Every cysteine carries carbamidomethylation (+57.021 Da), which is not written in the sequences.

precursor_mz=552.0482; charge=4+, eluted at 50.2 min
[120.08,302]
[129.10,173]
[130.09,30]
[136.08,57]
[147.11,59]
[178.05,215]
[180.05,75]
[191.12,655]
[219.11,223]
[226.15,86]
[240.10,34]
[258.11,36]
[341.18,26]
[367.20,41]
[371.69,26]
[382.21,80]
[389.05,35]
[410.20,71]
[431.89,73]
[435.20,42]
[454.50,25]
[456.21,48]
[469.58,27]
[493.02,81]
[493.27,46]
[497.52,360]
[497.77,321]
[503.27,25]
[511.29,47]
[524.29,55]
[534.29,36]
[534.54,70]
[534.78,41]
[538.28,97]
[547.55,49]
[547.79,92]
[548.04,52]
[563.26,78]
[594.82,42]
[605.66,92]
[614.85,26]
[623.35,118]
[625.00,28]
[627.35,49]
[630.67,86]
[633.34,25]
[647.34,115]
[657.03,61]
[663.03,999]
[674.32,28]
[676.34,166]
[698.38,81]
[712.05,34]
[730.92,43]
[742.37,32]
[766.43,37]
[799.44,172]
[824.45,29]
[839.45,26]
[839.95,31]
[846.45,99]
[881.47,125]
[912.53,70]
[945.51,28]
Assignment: AFPKDDASKPVHLTAFLGYK
Conf.: 0.99
Modifications: none
Formula: C104H157N25O28
Theoretical neutral mass: 2204.1630 Da
Precursor error: +0.3 ppm
Share of listed intensity explained: 75%
Bond coverage: 13 of 19
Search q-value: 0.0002
Assignments: 147.11 -> y1, 367.20 -> y3, 627.35 -> y5, 698.38 -> y6, 799.44 -> y7, 912.53 -> y8, 623.35 -> y11 2+, 730.92 -> y13 2+, 766.43 -> y14 2+, 511.29 -> y14 3+, 881.47 -> y16 2+, 945.51 -> y17 2+, 630.67 -> y17 3+, 663.03 -> y18 3+, 497.52 -> y18 4+, 712.05 -> y19 3+, 534.29 -> y19 4+, 219.11 -> b2, 674.32 -> b6, 647.34 -> b12 2+, 431.89 -> b12 3+, 469.58 -> b13 3+, 503.27 -> b14 3+, 129.10 -> y1-H2O, 130.09 -> y1-NH3, 341.18 -> y6-NH3 2+, 614.85 -> y11-NH3 2+, 191.12 -> a2, 547.55 -> parent-H2O 4+, 547.79 -> parent-NH3 4+, 226.15 -> internal PK, 456.21 -> internal PKDD, 120.08 -> Imm-F, 136.08 -> Imm-Y, 497.77 -> y18 4+ M+1, 534.54 -> y19 4+ M+1, 534.78 -> y19 4+ M+2, 548.04 -> parent-NH3 4+ M+1

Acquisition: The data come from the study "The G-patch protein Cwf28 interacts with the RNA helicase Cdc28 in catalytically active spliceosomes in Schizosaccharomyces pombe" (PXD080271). Sample organism: Schizosaccharomyces pombe. Tandem affinity purification of Cwf28-TAP complexes; DTT reduction, iodoacetamide alkylation, overnight trypsin digestion, C18 microtip cleanup; nanoLC C18 60-min gradient on Orbitrap Elite, DDA Top15 HCD; technical duplicates; MaxQuant iBAQ. Conditions of this sample: strain: h- cwf28-TAP::KanMX4; genotype: Cwf28 C-terminally TAP-tagged; material: tandem affinity purification eluate from cells; treatment: bait: Cwf28-TAP; medium: YE + 5S, 32 °C; extract: tandem affinity purification, tryptic digest. The peptides result from digestion with trypsin. Acquisition: HCD on LTQ Orbitrap Elite.